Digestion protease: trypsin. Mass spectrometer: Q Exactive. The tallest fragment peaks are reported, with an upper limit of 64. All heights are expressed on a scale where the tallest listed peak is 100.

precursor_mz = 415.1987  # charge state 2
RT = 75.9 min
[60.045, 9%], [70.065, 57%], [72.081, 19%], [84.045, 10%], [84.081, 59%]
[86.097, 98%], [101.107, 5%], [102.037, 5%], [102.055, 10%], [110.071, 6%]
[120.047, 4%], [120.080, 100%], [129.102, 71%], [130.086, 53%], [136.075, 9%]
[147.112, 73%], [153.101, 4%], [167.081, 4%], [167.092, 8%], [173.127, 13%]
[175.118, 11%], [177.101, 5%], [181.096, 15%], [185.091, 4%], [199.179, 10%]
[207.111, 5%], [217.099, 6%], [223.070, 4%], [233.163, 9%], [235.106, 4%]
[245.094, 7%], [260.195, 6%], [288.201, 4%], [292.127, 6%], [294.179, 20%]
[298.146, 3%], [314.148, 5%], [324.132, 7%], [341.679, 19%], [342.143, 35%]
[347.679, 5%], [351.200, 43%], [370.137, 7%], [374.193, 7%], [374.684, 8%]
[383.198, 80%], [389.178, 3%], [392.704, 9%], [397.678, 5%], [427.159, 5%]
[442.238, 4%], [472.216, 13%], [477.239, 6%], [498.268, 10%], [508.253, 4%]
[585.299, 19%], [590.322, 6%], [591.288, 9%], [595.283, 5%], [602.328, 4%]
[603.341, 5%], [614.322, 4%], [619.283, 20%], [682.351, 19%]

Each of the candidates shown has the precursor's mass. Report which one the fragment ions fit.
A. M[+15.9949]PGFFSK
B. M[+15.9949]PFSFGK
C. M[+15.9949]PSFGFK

The peptide is M[+15.9949]PSFGFK (C). Matched b and y fragment ions: 5 for A, 6 for B and 8 for C.

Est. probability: 99%
Peak identities: y1 (147.112) | y2 (294.179) | y3 (351.200) | y4 (498.268) | y5 (585.299) | y6 (682.351) | y6++ (341.679) | b2 (245.094) | y1-H2O (129.102) | y1-NH3 (130.086) | b2-CH4SO (181.096) | b5-CH4SO (472.216) | b6-CH4SO (619.283) | a1 (120.047) | a2 (217.099) | prec-CH4SO++ (383.198) | internal SFG (292.127) | internal PSFG (389.178) | imm. S (60.045) | imm. P (70.065) | imm. K-NH3 (84.081) | imm. K (101.107) | imm. F (120.080)